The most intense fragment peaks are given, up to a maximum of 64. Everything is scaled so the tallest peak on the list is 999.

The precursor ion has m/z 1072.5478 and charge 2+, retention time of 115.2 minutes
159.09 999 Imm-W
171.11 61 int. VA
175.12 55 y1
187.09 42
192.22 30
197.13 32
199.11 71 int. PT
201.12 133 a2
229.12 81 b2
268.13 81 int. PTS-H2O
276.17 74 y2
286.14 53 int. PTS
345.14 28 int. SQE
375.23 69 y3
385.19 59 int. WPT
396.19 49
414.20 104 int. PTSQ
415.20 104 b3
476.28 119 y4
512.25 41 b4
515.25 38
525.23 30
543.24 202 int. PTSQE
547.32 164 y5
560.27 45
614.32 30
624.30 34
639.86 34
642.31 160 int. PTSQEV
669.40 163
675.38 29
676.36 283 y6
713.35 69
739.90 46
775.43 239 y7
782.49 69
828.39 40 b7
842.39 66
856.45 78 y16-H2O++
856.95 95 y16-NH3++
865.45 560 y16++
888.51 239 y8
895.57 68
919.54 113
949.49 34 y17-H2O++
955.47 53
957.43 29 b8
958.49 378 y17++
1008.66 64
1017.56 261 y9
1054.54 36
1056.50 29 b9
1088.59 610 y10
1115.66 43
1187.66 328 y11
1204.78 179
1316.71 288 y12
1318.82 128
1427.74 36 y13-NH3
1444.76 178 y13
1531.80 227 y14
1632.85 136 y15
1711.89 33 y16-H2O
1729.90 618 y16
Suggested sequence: DIWPTSQEVAELVEATVTR 0.99
Modifications: none | Elemental formula: C94H150N24O33 | Theoretical neutral mass: 2143.0797 Da | Backbone bonds with an ion: 17 of 18 | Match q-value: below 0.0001 | Species: Paracoccus denitrificans | Measured neutral mass: 2143.081 Da | Residues the ladder does not order: D1-I2

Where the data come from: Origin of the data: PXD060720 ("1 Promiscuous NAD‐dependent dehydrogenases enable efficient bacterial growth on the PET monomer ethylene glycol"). The origin of the sample is Paracoccus denitrificans SD1. Conditions of this sample: material: cells. Cleaved with trypsin. Mass spectrometer: Orbitrap Exploris 480. Fragmentation method: HCD.